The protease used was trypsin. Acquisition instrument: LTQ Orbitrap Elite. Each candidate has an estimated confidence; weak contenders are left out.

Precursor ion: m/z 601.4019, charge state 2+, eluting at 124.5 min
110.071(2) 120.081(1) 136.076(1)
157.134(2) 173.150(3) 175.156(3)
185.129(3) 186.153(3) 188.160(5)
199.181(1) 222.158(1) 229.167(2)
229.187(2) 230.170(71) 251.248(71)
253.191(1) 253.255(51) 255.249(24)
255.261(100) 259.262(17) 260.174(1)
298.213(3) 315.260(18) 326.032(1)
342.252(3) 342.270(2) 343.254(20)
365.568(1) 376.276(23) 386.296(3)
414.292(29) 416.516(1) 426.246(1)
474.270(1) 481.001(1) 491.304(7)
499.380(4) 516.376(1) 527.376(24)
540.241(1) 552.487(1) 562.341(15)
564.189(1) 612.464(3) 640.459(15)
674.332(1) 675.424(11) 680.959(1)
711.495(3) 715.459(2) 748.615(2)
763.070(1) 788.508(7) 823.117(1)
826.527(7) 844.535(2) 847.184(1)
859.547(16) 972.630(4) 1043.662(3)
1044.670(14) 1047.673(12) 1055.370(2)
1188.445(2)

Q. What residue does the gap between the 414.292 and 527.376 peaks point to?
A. Difference 113.084, in line with leucine or isoleucine (L/I) (residue mass 113.084).

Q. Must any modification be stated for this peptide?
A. Yes - a TMT 6/10/11-plex tag on the N-terminus and a TMT 6/10/11-plex tag on K7.

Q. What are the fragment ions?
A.
230.170  whole tag
298.213  internal ALL
315.260  a1
343.254  b1
376.276  y1
386.296  a2
414.292  b2
491.304  y2
499.380  a3
527.376  b3
562.341  y3
612.464  a4
640.459  b4
675.424  y4
711.495  b5
788.508  y5
826.527  b6
859.547  y6

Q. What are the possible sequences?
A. (tmt)-IALLADK(tmt) [98%]

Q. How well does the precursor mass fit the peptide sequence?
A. Error +3.7 ppm vs. calculated m/z 601.3997.

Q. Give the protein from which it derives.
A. 4a-hydroxytetrahydrobiopterin dehydratase (MGAL_10B048599, A0A8B6FVC2), residues 595 to 601.

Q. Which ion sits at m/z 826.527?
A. Ion: b6. m/z: 826.527. Corresponds to the first 6 residues (IALLAD), charge 1+.